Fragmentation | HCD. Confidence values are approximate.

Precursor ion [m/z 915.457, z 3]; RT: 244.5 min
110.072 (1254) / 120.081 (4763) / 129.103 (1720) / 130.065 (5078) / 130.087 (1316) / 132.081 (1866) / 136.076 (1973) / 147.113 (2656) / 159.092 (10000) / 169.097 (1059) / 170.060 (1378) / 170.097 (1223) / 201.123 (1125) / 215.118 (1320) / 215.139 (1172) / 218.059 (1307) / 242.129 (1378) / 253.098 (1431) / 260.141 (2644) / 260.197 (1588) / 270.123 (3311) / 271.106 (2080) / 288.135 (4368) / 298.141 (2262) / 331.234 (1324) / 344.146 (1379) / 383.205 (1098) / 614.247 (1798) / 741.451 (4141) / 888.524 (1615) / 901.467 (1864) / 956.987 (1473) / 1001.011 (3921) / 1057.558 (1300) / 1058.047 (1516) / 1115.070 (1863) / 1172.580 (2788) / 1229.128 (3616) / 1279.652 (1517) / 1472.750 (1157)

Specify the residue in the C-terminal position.
K, that is, lysine.

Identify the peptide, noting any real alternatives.
1) WTIDDIAQSLEHC[Carbamidomethyl]SSLFPAELALK - 99%

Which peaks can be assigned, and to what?
110.072  immonium H
120.081  immonium F
129.103  y_1-18
130.087  y_1-17
147.113  y_1
159.092  immonium W
169.097  internal PA
201.123  internal SL
215.139  internal TI
260.141  a_2
260.197  y_2
270.123  b_2-18
288.135  b_2
298.141  internal PAE
331.234  y_3
344.146  internal IDD
383.205  b_3-18
741.451  y_7
888.524  y_8
901.467  y_16^2
956.987  y_17-17^2
1001.011  y_18^2
1057.558  y_19^2
1115.070  y_20^2
1172.580  y_21^2
1229.128  y_22^2
1279.652  y_23^2
1472.750  y_13

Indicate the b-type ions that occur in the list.
b2.

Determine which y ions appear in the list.
y1, y2, y3, y7, y8, y13, y16, y18, y19, y20, y21, y22 and y23.